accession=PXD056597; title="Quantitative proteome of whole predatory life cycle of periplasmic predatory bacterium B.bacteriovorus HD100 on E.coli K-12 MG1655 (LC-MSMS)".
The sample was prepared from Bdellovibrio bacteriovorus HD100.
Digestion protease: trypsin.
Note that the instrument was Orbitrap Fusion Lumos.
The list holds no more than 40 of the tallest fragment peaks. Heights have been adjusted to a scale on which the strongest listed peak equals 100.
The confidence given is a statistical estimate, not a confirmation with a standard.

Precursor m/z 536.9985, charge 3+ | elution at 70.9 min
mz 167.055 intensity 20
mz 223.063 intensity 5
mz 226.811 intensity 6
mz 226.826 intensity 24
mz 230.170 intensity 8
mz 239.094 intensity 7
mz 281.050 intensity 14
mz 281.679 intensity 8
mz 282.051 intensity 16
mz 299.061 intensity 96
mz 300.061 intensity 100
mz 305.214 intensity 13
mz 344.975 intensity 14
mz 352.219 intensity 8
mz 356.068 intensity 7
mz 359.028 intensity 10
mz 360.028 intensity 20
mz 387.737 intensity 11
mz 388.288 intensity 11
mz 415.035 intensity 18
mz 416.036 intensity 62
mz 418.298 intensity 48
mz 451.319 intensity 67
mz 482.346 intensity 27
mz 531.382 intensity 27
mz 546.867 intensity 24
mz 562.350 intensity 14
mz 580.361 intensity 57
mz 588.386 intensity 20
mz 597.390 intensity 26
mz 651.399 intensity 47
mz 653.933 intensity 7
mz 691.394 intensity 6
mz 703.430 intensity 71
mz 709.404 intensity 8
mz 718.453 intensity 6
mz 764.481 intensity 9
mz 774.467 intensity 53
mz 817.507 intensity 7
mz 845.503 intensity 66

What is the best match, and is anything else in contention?
[TMTpro]-LIGDAALAEK[TMTpro]
Certainty: near certain

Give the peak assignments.
281.679 y2-H2O 2+, 305.214 cleaved tag, 418.298 b1, 451.319 y1, 531.382 b2, 562.350 y2-H2O, 580.361 y2, 651.399 y3, 703.430 b4, 764.481 y4, 774.467 b5, 817.507 y5-H2O, 845.503 b6

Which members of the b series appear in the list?
b1, b2, b4, b5 and b6.